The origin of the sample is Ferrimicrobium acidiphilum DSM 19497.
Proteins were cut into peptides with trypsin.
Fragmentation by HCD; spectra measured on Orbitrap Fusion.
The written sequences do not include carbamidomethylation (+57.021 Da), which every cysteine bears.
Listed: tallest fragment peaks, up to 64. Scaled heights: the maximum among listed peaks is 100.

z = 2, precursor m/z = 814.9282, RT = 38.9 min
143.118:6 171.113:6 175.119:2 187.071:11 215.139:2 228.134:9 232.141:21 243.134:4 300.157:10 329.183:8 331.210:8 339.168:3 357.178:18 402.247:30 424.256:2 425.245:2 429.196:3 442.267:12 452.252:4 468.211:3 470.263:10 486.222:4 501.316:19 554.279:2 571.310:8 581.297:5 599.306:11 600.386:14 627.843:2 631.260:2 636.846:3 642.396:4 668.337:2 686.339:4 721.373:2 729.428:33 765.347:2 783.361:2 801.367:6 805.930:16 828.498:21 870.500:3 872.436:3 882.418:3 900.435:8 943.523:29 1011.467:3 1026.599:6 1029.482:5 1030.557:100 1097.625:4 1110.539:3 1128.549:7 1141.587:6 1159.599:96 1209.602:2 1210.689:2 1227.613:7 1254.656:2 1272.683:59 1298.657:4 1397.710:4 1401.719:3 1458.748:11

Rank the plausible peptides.
GLGELESDVEVVAVGR (99%)

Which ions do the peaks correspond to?
175.119: y1; 232.141: y2; 331.210: y3; 402.247: y4; 501.316: y5; 600.386: y6; 729.428: y7; 828.498: y8; 943.523: y9; 1030.557: y10; 1159.599: y11; 1272.683: y12; 636.846: y12++; 1401.719: y13; 1458.748: y14; 171.113: b2; 228.134: b3; 357.178: b4; 470.263: b5; 599.306: b6; 686.339: b7; 801.367: b8; 900.435: b9; 1029.482: b10; 1128.549: b11; 1227.613: b12; 1298.657: b13; 1397.710: b14; 1141.587: y11-H2O; 627.843: y12-H2O++; 339.168: b4-H2O; 452.252: b5-H2O; 581.297: b6-H2O; 783.361: b8-H2O; 882.418: b9-H2O; 1011.467: b10-H2O; 1110.539: b11-H2O; 1209.602: b12-H2O; 143.118: a2; 329.183: a4; 442.267: a5; 571.310: a6; 872.436: a9; 805.930: precursor-H2O++; 187.071: int(GE); 215.139: int(EL-CO); 243.134: int(EL); 300.157: int(LGE); 429.196: int(GELE)

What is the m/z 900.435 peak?
At m/z 900.435: b9, corresponding to the first 9 residues (GLGELESDV), charge 1+.